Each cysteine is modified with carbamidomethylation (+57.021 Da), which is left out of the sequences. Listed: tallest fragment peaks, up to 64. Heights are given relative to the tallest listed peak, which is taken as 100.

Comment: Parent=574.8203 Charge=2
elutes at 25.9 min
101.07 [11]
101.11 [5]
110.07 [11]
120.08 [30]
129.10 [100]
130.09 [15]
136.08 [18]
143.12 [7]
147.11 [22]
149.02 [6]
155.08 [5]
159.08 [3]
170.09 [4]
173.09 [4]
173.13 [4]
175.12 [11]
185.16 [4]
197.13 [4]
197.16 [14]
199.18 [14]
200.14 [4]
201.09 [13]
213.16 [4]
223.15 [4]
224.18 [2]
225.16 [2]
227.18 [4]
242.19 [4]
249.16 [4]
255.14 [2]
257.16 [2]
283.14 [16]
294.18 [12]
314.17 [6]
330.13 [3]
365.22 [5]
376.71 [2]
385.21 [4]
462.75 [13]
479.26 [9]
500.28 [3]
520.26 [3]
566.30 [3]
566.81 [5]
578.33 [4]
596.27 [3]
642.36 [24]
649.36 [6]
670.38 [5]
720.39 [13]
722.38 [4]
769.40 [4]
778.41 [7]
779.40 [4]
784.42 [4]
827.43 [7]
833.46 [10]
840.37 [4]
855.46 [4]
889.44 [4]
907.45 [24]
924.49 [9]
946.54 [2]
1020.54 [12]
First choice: KIEEAVNAFK
How sure: 99%
PTMs: none
Chemical formula: C52H85N13O16
Calculated monoisotopic mass: 1147.6237 Da
Error: +2.0 ppm
Intensity explained: 50%
Backbone bonds with an ion: 9 of 9
Species: Homo sapiens
Residues whose order the peaks leave open: none
Peak assignments:
ion	m/z
y1	147.11
y2	294.18
y3	365.22
y4	479.26
y5	578.33
y6	649.36
y7	778.41
y8	907.45
y9	1020.54
b2	242.19
b4	500.28
b6	670.38
b7	784.42
b8	855.46
y1-H2O	129.10
y1-NH3	130.09
y8-H2O	889.44
b2-H2O	224.18
b2-NH3	225.16
a1	101.11
parent-NH3++	566.30
internal EEA	330.13
imm(F)	120.08
parent-NH3++ isotope	566.81

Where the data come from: Source organism: Homo sapiens. Conditions of this sample: run type: fraction series; strain: MHCC97H; material: cells; health: hepatocellular carcinoma; method: Q Exactive, data-dependent LC-MS/MS. Fragmentation method: HCD.